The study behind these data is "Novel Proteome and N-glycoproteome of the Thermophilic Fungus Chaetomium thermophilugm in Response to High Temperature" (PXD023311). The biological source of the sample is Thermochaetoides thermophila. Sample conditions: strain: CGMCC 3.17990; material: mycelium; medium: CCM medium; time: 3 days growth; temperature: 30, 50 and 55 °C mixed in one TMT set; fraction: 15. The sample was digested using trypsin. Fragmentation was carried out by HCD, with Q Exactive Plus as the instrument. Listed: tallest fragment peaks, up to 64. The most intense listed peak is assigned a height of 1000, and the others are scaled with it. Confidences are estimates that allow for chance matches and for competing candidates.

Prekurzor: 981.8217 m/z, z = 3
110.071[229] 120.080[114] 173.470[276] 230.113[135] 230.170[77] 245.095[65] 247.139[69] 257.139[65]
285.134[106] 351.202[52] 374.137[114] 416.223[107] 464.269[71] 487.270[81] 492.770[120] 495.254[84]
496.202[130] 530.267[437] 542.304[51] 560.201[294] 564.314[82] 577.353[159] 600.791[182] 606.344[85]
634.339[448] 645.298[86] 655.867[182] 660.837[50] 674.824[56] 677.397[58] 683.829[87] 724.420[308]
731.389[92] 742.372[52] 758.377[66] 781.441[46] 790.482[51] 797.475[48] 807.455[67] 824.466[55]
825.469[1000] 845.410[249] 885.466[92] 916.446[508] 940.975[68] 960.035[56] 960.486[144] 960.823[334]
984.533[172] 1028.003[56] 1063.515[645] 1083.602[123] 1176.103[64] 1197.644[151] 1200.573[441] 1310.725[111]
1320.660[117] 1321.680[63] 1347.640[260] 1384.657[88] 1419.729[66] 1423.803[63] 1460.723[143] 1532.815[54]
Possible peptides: {"(tmt)-FSLFTPM(ox)EADVLFHFASLDNPSGR": "99%"}
Modifications: a TMT 6/10/11-plex tag on the N-terminus and oxidation on M7
Molecular formula: C132[13C]4H200N31[15N]O39S
Error: -1.5 ppm
Share of listed intensity explained: 67%
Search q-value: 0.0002
Protein match: Mitochondrial aspartate-glutamate transporter AGC1 (CTHT_0052990, G0SDU1)
Location: 280-303
Organism: Chaetomium thermophilum
Observed mass: 2942.443 Da
Stretches of unproven order: F1-S2, P6-D10, P21-R24
Ions assigned:
mz,ion
825.469,b5+
1063.515,y10+
916.446,y9+
1200.573,y11+
530.267,y5+
960.823,p-CH4SO+++ isotope
724.420,b4+
560.201,PM(ox)EAD internal
1347.640,y12+
845.410,y8+
110.071,H immonium
600.791,y11++
577.353,b3+
960.486,p-CH4SO+++
1460.723,y13+
1320.660,b10-CH4SO+
374.137,PM(ox)E internal
120.080,F immonium
416.223,y4+
285.134,FH internal
1384.657,b10+
645.298,y6+
230.170,intact tag
464.269,b2+
940.975,b14++
807.455,b5-H2O+
758.377,y7+
1419.729,b11-CH4SO+
257.139,FH-CO internal
245.095,PM(ox) internal
1532.815,b12-CH4SO+
797.475,a5+